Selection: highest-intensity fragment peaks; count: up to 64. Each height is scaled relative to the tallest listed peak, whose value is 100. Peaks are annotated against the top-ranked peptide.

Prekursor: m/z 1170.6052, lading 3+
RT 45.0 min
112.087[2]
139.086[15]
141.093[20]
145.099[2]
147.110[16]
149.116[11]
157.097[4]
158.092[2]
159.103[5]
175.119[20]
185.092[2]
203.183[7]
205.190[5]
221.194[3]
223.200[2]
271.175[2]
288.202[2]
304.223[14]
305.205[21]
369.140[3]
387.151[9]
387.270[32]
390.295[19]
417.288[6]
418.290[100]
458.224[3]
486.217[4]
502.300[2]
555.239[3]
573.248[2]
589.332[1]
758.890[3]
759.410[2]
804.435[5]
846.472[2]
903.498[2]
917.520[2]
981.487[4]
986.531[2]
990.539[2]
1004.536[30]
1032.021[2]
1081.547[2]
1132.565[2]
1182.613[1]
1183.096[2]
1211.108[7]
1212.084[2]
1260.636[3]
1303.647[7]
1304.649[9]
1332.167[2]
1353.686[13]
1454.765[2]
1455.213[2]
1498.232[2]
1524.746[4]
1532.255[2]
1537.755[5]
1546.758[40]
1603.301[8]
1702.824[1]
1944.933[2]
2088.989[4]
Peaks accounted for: 112.087 is imm. R-NH3, 157.097 is internal VG, 158.092 is y1-NH3, 175.119 is y1, 185.092 is internal PS, 271.175 is y2-NH3, 288.202 is y2, 387.151 is internal PSSD, 387.270 is y3, 486.217 is internal PSSDV, 502.300 is y4, 573.248 is internal PSSDVS, 589.332 is y5, 758.890 is y15 2+, 804.435 is b5, 846.472 is y8, 903.498 is b6, 981.487 is y19 2+, 986.531 is y10-H2O, 990.539 is b7, 1004.536 is y10, 1032.021 is y20 2+, 1081.547 is y21 2+, 1211.108 is y24 2+, 1260.636 is y25 2+, 1303.647 is y13, 1304.649 is y13 isotope, 1353.686 is y27 2+, 1498.232 is y30 2+, 1537.755 is y31-H2O 2+, 1546.758 is y31 2+, 1603.301 is b30-NH3 2+, 1944.933 is y19-NH3
Potential peptides:
  [+304.2054]-LPSSDVSVGTTVTPTGW[+3.9949]GRPSDSASGISDVLR | 0.80
Precursor neutral mass: 3508.794 Da

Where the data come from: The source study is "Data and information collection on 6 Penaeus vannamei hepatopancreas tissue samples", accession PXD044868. The specimen is from Penaeus vannamei. Sample conditions: material: hepatopancreas; treatment: white spot syndrome virus infection; time: 12 h post infection. Cleaved with trypsin. Analysis was carried out on Q Exactive HF.